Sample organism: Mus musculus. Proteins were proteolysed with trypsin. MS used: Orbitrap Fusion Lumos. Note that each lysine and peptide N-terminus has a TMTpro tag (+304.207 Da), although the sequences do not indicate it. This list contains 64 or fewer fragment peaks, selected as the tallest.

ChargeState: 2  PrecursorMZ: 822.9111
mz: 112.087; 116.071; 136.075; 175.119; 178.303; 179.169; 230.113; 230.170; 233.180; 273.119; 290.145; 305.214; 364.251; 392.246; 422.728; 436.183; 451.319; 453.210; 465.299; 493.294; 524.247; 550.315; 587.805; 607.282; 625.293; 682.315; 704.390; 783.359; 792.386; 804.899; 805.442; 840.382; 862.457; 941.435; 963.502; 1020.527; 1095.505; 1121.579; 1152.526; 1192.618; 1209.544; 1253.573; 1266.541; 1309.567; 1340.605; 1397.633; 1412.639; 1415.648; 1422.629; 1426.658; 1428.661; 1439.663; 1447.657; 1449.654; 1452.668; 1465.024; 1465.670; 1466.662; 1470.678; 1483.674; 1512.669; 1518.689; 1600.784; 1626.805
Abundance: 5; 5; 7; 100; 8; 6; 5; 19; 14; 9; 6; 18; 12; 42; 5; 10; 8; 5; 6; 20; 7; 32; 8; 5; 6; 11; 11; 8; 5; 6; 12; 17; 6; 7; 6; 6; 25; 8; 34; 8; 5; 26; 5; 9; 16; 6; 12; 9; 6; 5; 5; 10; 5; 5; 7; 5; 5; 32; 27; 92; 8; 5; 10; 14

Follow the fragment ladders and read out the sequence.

For the precursor at m/z 822.9111 in charge state 2+, the neutral mass is 1643.808 Da.

Take water plus a proton (19.018) as the start and read the y series from the C-terminus:
y1 175.119: +156.101 = R
y2 290.145: +115.026 = D
y3 453.210: +163.065 = Y
y4 524.247: +71.037 = A
y5 625.293: +101.046 = T
y6 682.315: +57.022 = G
y7 783.359: +101.044 = T
y8 840.382: +57.023 = G
y9 941.435: +101.053 = T
y11 1095.505: +154.070 = a gap consistent with G + P
y12 1152.526: +57.021 = G
y13 1253.573: +101.047 = T
Gap between the last y ion and the whole peptide (MH+): 391.24 = S with the terminal +304.21

Start at 1.007 (a proton) and follow the b series from the N-terminus:
b1 392.246: +391.239 = S with the terminal +304.21
b2 493.294: +101.048 = T
b3 550.315: +57.021 = G
b5 704.390: +154.075 = a gap consistent with G + P
b6 805.442: +101.052 = T
b7 862.457: +57.015 = G
b8 963.502: +101.045 = T
b9 1020.527: +57.025 = G
b10 1121.579: +101.052 = T
b11 1192.618: +71.039 = A
Spacing between the final b ion and MH+ minus water: 434.19 = a stretch that the mass alone does not identify

Combined: STG{154.075}TGTGTAYDR. These steps give only the mass of each gap.

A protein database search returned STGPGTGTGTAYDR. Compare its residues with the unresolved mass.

154.075: PG, 154.074 by calculation
Its calculated mass is 1643.808 Da, and the precursor gives 1643.808.

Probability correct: 99%
Assignments:
175.119	y1
290.145	y2
453.210	y3
524.247	y4
625.293	y5
682.315	y6
783.359	y7
840.382	y8
941.435	y9
1095.505	y11
1152.526	y12
1253.573	y13
392.246	b1
493.294	b2
550.315	b3
704.390	b5
805.442	b6
862.457	b7
963.502	b8
1020.527	b9
1121.579	b10
1192.618	b11
273.119	y2-NH3
436.183	y3-NH3
607.282	y5-H2O
364.251	a1
465.299	a2
230.113	internal-GTA
112.087	Imm-R-NH3
136.075	Imm-Y
305.214	tag ion